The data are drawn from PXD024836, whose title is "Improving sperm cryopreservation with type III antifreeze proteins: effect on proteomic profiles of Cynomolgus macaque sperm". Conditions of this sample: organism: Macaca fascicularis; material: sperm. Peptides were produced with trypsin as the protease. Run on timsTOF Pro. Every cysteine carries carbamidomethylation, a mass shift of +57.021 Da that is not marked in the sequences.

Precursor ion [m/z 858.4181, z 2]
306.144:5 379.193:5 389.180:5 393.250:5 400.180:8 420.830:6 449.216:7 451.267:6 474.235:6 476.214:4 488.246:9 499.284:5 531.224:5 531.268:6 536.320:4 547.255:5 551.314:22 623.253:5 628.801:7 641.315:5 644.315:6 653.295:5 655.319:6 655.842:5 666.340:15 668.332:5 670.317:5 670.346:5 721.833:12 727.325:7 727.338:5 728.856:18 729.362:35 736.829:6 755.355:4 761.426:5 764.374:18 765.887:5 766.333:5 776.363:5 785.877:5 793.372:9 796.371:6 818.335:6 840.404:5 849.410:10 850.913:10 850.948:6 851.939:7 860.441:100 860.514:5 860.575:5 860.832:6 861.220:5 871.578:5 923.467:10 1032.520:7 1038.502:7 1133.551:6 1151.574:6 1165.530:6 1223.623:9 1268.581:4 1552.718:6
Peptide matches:
- STAFSALDKEDTGFVK | high, 99%
Modifications: none
Formula: C76H118N18O27
Calculated mass: 1714.8414 Da
Intensity explained: 31%
Cleavages seen: 9 of 15
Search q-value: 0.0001
Precursor neutral mass: 1714.822 Da
Termini: one end was not made by the enzyme
Assigned peaks: {"306.144": "internal AFS", "389.180": "b4-H2O", "393.250": "y3", "476.214": "b5-H2O", "547.255": "b6-H2O", "551.314": "y5", "653.295": "b13-H2O++", "655.319": "y12++", "666.340": "y6", "727.325": "b14-NH3++", "728.856": "y13++", "764.374": "y14++", "776.363": "b15-H2O++", "793.372": "b8", "849.410": "precursor-H2O++", "923.467": "y8", "1038.502": "y9", "1151.574": "y10", "1165.530": "b11", "1552.718": "b15-NH3"}